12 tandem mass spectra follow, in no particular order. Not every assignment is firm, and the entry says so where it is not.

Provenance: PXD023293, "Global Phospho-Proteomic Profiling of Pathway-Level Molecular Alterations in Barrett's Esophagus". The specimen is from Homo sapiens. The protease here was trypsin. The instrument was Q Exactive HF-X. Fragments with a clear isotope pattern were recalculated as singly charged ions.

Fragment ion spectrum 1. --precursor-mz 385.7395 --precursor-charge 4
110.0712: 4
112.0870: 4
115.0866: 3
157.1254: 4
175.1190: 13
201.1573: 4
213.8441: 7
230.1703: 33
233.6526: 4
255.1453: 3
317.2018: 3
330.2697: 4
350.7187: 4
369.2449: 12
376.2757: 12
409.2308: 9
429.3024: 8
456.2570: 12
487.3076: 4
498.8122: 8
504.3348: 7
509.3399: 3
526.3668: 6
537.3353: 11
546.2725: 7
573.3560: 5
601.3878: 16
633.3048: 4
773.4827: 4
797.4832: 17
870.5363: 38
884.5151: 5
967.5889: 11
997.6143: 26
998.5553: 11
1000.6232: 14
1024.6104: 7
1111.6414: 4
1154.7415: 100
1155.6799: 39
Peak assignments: 112.0870 (R-NH3 immonium); 175.1190 (y1+); 230.1703 (intact tag); 330.2697 (a1+); 429.3024 (b2+); 573.3560 (b4+); 773.4827 (y5+); 870.5363 (y6+); 967.5889 (y7+); 1024.6104 (y8+); 1111.6414 (y9+)
Peptide candidates:
#1 [TMT6plex]-KASGPPK[TMT6plex]GPSR, highly likely, 85%
Precursor error: -0.6 ppm
Backbone bonds with an ion: 6 of 10
Protein: Cysteine-rich protein 2 (CRIP2, P52943)
Location: 102-112

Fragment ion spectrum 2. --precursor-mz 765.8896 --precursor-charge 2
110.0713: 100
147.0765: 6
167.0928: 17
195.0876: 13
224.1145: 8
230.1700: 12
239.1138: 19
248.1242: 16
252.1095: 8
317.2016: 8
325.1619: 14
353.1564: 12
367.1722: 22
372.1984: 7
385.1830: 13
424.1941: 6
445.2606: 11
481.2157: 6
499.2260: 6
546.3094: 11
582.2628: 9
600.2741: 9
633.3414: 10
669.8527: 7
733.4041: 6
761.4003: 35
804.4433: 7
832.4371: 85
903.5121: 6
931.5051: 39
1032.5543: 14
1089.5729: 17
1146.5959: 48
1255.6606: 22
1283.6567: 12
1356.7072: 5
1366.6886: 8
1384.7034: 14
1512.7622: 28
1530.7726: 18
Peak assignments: 110.0713 (H immonium); 147.0765 (y1+); 167.0928 (internal GH-CO); 195.0876 (internal GH); 230.1700 (intact tag); 239.1138 (internal HT); 248.1242 (y2+); 252.1095 (internal GGH); 317.2016 (b1+); 353.1564 (internal TGGH); 367.1722 (y3-H2O+); 385.1830 (y3+); 424.1941 (y4-H2O+); 445.2606 (b2+); 481.2157 (y5-H2O+); 499.2260 (y5+); 546.3094 (b3+); 582.2628 (y6-H2O+); 600.2741 (y6+); 633.3414 (b4+); 733.4041 (a5+); 761.4003 (b5+); 804.4433 (a6+); 832.4371 (b6+); 903.5121 (a7+); 931.5051 (b7+); 1032.5543 (b8+); 1089.5729 (b9+); 1146.5959 (b10+); 1255.6606 (a11+); 1283.6567 (b11+); 1356.7072 (a12+); 1366.6886 (b12-H2O+); 1384.7034 (b12+); 1530.7726 (precursor+)
Peptide candidates:
#1 [TMT6plex]-SQTSQAVTGGHTQ, almost certain, 99%
Precursor error: +0.6 ppm
Backbone bonds with an ion: 12 of 12
Protein: Cornulin (CRNN, Q9UBG3)
Location: 336-348

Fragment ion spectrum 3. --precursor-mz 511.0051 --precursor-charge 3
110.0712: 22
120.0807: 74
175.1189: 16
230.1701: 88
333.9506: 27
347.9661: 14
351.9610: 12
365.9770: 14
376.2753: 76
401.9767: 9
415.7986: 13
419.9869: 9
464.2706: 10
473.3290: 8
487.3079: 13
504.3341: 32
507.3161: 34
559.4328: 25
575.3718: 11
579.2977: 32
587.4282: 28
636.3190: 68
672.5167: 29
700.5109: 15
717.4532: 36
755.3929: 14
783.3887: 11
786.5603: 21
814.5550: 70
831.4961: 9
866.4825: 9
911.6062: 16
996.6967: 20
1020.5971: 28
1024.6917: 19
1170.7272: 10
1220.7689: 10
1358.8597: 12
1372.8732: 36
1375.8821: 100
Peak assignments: 230.1701 (intact tag); 376.2753 (y1+); 504.3341 (b6-NH3++); 507.3161 (y2+); 672.5167 (a2+); 700.5109 (b2+); 717.4532 (y4+); 786.5603 (a4+); 814.5550 (b4+); 831.4961 (y6+); 911.6062 (b5+); 996.6967 (a6+); 1024.6917 (b6+)
Peptide candidates:
#1 [TMT6plex]-LK[TMT6plex]GGPLMK[TMT6plex], almost certain, 98%
Precursor error: -0.1 ppm
Backbone bonds with an ion: 5 of 7
Protein: A-kinase anchor protein 13 (AKAP13, Q12802)
Location: 2415-2422

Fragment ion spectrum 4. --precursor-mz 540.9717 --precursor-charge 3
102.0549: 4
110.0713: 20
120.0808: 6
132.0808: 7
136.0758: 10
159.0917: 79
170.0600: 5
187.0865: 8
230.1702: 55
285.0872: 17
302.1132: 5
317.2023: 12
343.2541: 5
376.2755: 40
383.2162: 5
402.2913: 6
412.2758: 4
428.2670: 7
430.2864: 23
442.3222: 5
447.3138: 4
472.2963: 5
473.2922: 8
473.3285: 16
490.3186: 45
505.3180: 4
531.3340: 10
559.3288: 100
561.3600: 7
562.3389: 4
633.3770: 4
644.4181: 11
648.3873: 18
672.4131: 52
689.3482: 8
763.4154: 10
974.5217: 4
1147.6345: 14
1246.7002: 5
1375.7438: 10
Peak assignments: 102.0549 (E immonium); 159.0917 (W immonium); 230.1702 (intact tag); 302.1132 (internal WD); 317.2023 (b1+); 376.2755 (y1+); 402.2913 (a2+); 412.2758 (b2-H2O+); 430.2864 (b2+); 473.2922 (y2-NH3+); 490.3186 (y2+); 531.3340 (a3+); 559.3288 (b3+); 561.3600 (y3+); 644.4181 (a4+); 648.3873 (y4+); 672.4131 (b4+); 763.4154 (y5+)
Peptide candidates:
#1 [TMT6plex]-SIEIWDSANK[TMT6plex], almost certain, 99%
Precursor error: +0.5 ppm
Backbone bonds with an ion: 9 of 9
Protein: Myosin light chain kinase, smooth muscle (MYLK, Q15746)
Location: 1367-1376

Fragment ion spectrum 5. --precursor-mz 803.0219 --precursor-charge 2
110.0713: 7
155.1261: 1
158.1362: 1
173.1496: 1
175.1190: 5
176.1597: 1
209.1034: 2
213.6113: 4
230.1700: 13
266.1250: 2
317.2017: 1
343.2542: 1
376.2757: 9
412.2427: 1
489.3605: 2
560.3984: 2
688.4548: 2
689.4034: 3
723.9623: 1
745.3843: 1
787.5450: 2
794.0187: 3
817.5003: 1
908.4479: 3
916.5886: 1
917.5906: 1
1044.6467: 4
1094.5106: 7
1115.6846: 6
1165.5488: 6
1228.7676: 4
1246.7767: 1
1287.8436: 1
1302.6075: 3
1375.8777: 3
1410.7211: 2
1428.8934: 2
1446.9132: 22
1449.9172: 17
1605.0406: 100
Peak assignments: 230.1700 (intact tag); 317.2017 (b1+); 376.2757 (y1+); 489.3605 (y2+); 560.3984 (y3+); 688.4548 (y4+); 787.5450 (b3+); 817.5003 (y5+); 916.5886 (b4+); 917.5906 (b4+ iso1); 1044.6467 (b5+); 1115.6846 (b6+); 1228.7676 (b7+); 1287.8436 (y7+)
Peptide candidates:
#1 [TMT6plex]-SLK[TMT6plex]EQAIK[TMT6plex] with an M+1 precursor, almost certain, 99%
Backbone bonds with an ion: 6 of 7
Protein: Desmoplakin (DSP, P15924)
Location: 1604-1611

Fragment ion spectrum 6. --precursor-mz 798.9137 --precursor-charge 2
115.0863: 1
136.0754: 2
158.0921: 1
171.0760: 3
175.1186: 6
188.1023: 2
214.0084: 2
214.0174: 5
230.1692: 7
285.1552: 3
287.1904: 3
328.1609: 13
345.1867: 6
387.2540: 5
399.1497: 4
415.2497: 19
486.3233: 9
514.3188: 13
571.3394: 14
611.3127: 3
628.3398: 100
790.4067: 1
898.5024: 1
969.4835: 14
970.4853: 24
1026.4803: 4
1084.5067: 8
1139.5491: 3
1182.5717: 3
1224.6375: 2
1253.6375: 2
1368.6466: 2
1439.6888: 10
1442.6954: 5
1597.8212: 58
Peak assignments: 158.0921 (y1-NH3+); 171.0760 (internal GP[Oxidation]); 175.1186 (y1+); 230.1692 (intact tag); 285.1552 (internal QVG); 287.1904 (b1+); 328.1609 (y3-NH3+); 345.1867 (y3+); 387.2540 (a2+); 399.1497 (internal P[Oxidation]P[Oxidation]GD); 415.2497 (b2+); 486.3233 (a3+); 514.3188 (b3+); 571.3394 (b4+); 611.3127 (y6-NH3+); 628.3398 (y6+); 969.4835 (b8+); 1026.4803 (y10+); 1139.5491 (b10+); 1182.5717 (y12+)
Peptide candidates:
#1 [TMT6plex]-GQVGP[Oxidation]P[Oxidation]GDP[Oxidation]GLP[Oxidation]GR, more likely than not, 70%

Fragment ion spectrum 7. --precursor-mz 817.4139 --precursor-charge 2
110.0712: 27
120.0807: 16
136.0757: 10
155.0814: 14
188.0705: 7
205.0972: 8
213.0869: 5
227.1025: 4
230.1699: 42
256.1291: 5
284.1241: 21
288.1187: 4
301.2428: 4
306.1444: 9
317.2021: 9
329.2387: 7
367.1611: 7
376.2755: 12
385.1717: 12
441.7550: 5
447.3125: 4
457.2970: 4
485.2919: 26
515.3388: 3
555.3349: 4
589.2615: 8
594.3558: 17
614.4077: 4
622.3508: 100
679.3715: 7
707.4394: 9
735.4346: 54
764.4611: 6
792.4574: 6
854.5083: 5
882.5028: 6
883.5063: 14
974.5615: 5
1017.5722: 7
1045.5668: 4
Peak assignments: 110.0712 (H immonium); 120.0807 (F immonium); 136.0757 (Y immonium); 155.0814 (internal PG); 205.0972 (y1+); 230.1699 (intact tag); 284.1241 (internal PGE); 288.1187 (internal GET); 306.1444 (y2+); 317.2021 (b1+); 385.1717 (internal PGET); 441.7550 (b6++); 457.2970 (a3+); 485.2919 (b3+); 589.2615 (y5+); 594.3558 (a4+); 622.3508 (b4+); 707.4394 (a5+); 735.4346 (b5+); 854.5083 (a6+); 882.5028 (b6+); 1017.5722 (a7+); 1045.5668 (b7+)
Peptide candidates:
#1 [TMT6plex]-SPAHLFYPGETW, almost certain, 99%
Precursor error: -0.4 ppm
Backbone bonds with an ion: 8 of 11
Protein: Mucin-5AC (MUC5AC, P98088)
Location: 5459-5470

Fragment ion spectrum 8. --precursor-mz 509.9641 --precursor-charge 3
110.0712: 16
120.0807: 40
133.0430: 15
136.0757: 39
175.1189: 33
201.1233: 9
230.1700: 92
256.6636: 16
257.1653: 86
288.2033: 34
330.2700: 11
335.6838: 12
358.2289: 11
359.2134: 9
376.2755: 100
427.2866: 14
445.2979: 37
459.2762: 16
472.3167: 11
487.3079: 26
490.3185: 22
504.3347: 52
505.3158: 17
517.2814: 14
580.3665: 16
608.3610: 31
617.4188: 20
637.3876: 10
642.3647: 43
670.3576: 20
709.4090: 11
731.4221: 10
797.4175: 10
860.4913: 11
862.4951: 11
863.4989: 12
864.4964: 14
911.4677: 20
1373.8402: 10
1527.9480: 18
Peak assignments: 136.0757 (Y immonium); 230.1700 (intact tag); 330.2700 (a1+); 376.2755 (y1+); 427.2866 (b2-H2O+); 445.2979 (b2+); 487.3079 (y2-NH3+); 504.3347 (y2+); 580.3665 (a3+); 608.3610 (b3+); 617.4188 (y3+); 709.4090 (b4+); 911.4677 (b6+)
Peptide candidates:
#1 K[TMT6plex]SYTSDLQK[TMT6plex], highly likely, 95%
Precursor error: -0.3 ppm
Backbone bonds with an ion: 6 of 8
Protein: LIM domain only protein 7 (LMO7, Q8WWI1)
Location: 750-758

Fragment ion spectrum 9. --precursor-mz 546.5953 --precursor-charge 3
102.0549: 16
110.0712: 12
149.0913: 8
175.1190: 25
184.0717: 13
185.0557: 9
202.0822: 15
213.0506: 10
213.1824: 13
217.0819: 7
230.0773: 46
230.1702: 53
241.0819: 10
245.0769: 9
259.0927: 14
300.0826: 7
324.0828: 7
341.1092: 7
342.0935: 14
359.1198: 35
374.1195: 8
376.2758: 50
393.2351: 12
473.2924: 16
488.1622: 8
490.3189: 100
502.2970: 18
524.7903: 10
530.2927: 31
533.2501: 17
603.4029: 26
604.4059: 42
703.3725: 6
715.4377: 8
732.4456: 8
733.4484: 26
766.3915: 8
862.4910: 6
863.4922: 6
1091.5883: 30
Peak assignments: 110.0712 (H immonium); 175.1190 (y1+); 230.1702 (intact tag); 393.2351 (b1+); 502.2970 (a2+); 530.2927 (b2+); 533.2501 (y4+)
Peptide candidates:
#1 [TMT6plex]-YHVSTC[Carbamidomethyl]QPTC[Carbamidomethyl]R, about even, 55%

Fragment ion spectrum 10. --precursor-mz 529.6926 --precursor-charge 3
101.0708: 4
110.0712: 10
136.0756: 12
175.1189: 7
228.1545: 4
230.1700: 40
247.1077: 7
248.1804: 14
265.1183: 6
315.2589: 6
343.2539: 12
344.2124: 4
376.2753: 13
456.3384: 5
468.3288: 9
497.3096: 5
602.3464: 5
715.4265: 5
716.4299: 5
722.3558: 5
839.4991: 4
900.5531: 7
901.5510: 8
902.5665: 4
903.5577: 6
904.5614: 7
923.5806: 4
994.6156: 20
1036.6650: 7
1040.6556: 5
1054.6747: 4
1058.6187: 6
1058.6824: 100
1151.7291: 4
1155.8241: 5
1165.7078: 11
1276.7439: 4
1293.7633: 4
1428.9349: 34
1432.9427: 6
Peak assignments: 230.1700 (intact tag); 344.2124 (b1+); 376.2753 (y1+); 1155.8241 (y6+)
Peptide candidates:
#1 [TMT6plex]-NSPIK[TMT6plex]VIK[TMT6plex] with an M+1 precursor, about even, 55%

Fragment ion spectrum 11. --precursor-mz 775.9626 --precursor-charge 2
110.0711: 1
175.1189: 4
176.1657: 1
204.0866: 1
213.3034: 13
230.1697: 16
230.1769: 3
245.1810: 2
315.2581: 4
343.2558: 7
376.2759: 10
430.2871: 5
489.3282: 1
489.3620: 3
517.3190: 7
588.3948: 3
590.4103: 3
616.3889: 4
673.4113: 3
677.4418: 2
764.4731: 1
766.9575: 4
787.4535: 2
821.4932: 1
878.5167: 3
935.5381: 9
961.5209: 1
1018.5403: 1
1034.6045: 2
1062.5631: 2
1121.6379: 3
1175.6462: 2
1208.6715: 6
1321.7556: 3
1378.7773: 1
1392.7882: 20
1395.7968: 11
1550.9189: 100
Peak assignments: 230.1697 (intact tag); 315.2581 (a1+); 343.2558 (b1+); 376.2759 (y1+); 430.2871 (b2+); 489.3282 (a3+); 489.3620 (y2+); 517.3190 (b3+); 588.3948 (a4+); 590.4103 (y3+); 616.3889 (b4+); 673.4113 (b5+); 677.4418 (y4+); 764.4731 (y5+); 766.9575 (precursor-H2O++); 787.4535 (b7+); 821.4932 (y6+); 878.5167 (y7+); 935.5381 (y8+); 961.5209 (b9+); 1034.6045 (y9+); 1062.5631 (b10+); 1121.6379 (y10+); 1175.6462 (b11+); 1208.6715 (y11+); 1550.9189 (precursor+)
Peptide candidates:
#1 [TMT6plex]-LSSVGGGSSTIK[TMT6plex], almost certain, 99%
Precursor error: +1.6 ppm
Backbone bonds with an ion: 11 of 11

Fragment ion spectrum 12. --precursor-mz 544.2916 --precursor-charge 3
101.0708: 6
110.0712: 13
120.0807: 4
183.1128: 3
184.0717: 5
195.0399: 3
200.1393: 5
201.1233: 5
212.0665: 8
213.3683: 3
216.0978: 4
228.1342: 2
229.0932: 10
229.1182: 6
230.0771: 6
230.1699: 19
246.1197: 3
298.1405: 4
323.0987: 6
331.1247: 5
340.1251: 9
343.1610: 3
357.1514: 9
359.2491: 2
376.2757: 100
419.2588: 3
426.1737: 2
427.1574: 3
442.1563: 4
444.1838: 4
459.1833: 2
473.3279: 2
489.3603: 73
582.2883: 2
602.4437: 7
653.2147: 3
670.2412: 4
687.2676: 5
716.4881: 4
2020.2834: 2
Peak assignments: 101.0708 (Q immonium); 200.1393 (internal NL-CO); 201.1233 (internal DL-CO); 212.0665 (b2-NH3+); 216.0978 (internal QS); 228.1342 (internal NL); 229.0932 (b2+); 229.1182 (internal DL); 230.0771 (internal DN); 230.1699 (intact tag); 331.1247 (internal SQD); 340.1251 (b3-NH3+); 343.1610 (internal LDN); 357.1514 (b3+); 359.2491 (y1-NH3+); 376.2757 (y1+); 426.1737 (b4-H2O+); 427.1574 (b4-NH3+); 444.1838 (b4+); 459.1833 (internal QSQD); 489.3603 (y2+); 602.4437 (y3+); 670.2412 (b6-NH3+); 687.2676 (b6+); 716.4881 (y4+)
Peptide candidates:
#1 NNQSQDLDNLIK[TMT6plex], almost certain, 99%
Precursor error: +0.3 ppm
Backbone bonds with an ion: 8 of 11
Protein: Sciellin (SCEL, O95171)
Location: 521-532